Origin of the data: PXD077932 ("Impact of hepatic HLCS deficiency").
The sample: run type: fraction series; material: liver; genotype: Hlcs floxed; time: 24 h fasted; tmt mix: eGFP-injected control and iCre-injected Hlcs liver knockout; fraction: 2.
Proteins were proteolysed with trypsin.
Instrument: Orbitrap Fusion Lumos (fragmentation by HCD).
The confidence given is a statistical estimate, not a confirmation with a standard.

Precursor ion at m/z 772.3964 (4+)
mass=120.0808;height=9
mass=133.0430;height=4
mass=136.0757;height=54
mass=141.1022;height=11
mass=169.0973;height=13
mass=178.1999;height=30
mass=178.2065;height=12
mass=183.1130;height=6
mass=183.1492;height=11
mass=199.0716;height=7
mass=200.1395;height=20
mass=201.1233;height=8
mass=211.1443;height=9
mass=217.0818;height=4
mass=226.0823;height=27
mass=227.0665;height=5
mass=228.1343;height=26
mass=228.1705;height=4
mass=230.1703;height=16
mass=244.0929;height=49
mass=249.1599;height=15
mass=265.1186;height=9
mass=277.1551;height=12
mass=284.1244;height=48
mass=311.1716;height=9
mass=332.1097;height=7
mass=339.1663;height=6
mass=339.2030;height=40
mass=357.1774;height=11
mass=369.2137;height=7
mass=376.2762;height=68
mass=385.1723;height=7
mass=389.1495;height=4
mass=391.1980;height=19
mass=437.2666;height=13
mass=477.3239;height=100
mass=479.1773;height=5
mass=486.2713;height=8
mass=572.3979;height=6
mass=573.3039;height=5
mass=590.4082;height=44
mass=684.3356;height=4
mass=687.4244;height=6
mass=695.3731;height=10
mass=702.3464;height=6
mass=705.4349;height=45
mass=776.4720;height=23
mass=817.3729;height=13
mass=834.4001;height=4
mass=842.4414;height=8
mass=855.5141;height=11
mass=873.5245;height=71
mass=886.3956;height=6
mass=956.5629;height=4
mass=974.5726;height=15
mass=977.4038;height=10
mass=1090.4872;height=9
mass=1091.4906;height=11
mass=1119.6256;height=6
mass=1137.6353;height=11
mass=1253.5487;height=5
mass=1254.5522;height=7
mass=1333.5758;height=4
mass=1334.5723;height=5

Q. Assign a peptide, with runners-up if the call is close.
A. ENIPLQFSEDC(cam)LYLNIYTPADLTK(tmt) - 99%

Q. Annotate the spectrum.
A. 376.2762 y1; 477.3239 y2; 590.4082 y3; 705.4349 y4; 776.4720 y5; 873.5245 y6; 437.2666 y6²⁺; 974.5726 y7; 1137.6353 y8; 244.0929 b2; 357.1774 b3; 695.3731 b6; 842.4414 b7; 1333.5758 b11; 572.3979 y3-H2O; 687.4244 y4-H2O; 855.5141 y6-H2O; 956.5629 y7-H2O; 1119.6256 y8-H2O; 226.0823 b2-H2O; 227.0665 b2-NH3; 339.1663 b3-H2O; 141.1022 internal PA-CO; 169.0973 internal PA; 183.1492 internal IP-CO; 199.0716 internal SE-H2O; 200.1395 internal NI-CO; 211.1443 internal IP; 217.0818 internal SE; 228.1343 internal NI; 249.1599 internal LY-CO; 265.1186 internal YT; 277.1551 internal LY; 284.1244 internal PAD; 332.1097 internal SED; 339.2030 internal PLQ; 385.1723 internal TPAD; 389.1495 internal DC(cam)L; 391.1980 internal YLN; 479.1773 internal FSED; 486.2713 internal PLQF; 573.3039 internal PLQFS; 702.3464 internal PLQFSE; 120.0808 Imm-F; 133.0430 Imm-C(cam); 136.0757 Imm-Y; 230.1703 whole tag; 1334.5723 b11 iso1